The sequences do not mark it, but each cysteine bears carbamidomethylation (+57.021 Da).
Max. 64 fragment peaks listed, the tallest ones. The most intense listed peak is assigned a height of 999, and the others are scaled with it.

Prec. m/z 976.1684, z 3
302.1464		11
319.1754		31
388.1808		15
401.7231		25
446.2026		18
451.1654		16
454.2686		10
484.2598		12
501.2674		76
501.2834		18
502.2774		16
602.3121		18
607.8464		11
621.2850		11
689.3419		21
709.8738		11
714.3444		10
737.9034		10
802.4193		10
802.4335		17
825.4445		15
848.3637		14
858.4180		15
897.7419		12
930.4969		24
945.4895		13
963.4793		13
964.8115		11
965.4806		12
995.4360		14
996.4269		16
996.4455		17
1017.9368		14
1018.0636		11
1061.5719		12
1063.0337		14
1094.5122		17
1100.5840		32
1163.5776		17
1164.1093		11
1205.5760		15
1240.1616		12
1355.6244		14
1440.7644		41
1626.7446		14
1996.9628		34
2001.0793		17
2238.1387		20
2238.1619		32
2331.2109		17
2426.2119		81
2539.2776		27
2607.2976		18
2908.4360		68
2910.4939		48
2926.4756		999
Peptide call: SGDKITSIQAVLSGTLNFVFNHYDGSR, probability 99%
Formula: C129H200N36O42
Monoisotopic mass: 2925.4621 Da
Precursor mass error: +7.3 ppm
Intensity explained: 75%
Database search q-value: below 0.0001
Precursor neutral mass: 2925.483 Da
Ion assignments: y_3 +GSR (319.1754); y_7 (848.3637); y_8 +F (995.4360); y_9 +V (1094.5122); y_10 2+ +F (621.2850); y_11 +N (1355.6244); y_14 +GTL (1626.7446); y_17 2+ +VLS (963.4793); y_18 +A (1996.9628); y_19 2+ +Q (1063.0337); y_20 +I (2238.1387); y_22 +TS (2426.2119); y_23 +I (2539.2776); b_4 (388.1808); b_5 +I (501.2674); b_6 +T (602.3121); b_7 +S (689.3419); b_8 +I (802.4335); b_8 2+ (401.7231); b_9 +Q (930.4969); b_11 +AV (1100.5840); y_3-NH3 (302.1464); b_15-H2O (1440.7644); prec (2926.4756); y_8 13C (996.4455)

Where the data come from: Origin (species): Chryseobacterium nematophagum. The sample: material: culture supernatant (secreted proteins); time: overnight culture; extract: TCA precipitation. The proteins had been digested by trypsin. Data acquired on timsTOF HT.